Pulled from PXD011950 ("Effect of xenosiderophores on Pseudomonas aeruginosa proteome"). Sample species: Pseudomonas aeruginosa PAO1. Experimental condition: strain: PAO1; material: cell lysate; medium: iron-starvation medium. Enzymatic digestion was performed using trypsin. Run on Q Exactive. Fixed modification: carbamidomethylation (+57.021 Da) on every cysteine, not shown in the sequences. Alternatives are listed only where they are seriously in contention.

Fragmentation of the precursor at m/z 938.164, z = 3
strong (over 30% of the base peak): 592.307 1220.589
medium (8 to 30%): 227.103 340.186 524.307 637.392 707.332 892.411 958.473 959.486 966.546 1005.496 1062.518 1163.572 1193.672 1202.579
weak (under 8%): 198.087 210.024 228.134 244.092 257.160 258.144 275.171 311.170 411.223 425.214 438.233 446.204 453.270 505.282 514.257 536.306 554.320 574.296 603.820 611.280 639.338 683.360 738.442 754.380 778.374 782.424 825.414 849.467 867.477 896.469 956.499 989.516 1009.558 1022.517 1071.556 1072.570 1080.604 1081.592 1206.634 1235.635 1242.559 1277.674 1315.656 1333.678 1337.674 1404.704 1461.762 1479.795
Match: LAPELLTEVNLGGTAIGTGINADPGYQK, almost certain
Formula: C124H202N32O42 | Theoretical neutral mass: 2811.4654 Da | Matched intensity: 74% | Bond coverage: 20 of 27 | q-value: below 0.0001 | Protein: Aspartate ammonia-lyase (aspA, Q9HTD7) | Precursor neutral mass: 2811.470 Da | Order not shown by the fragments: L1-E4, G12-T14, P24-G25, Q27-K28
Explained peaks:
275.17	y2
438.23	y3
592.31	y5
707.33	y6
778.37	y7
892.41	y8
1005.50	y9
1062.52	y10
1163.57	y11
1220.59	y12
1333.68	y13
1404.70	y14
411.22	b4
524.31	b5
637.39	b6
738.44	b7
867.48	b8
966.55	b9
1080.60	b10
1193.67	b11
1479.80	b15
257.16	y2-H2O
258.14	y2-NH3
1202.58	y12-H2O
1315.66	y13-H2O
849.47	b8-H2O
227.10	internal PE
228.13	internal NL
340.19	internal PEL
446.20	internal PGYQ
453.27	internal PELL
554.32	internal PELLT
683.36	internal PELLTE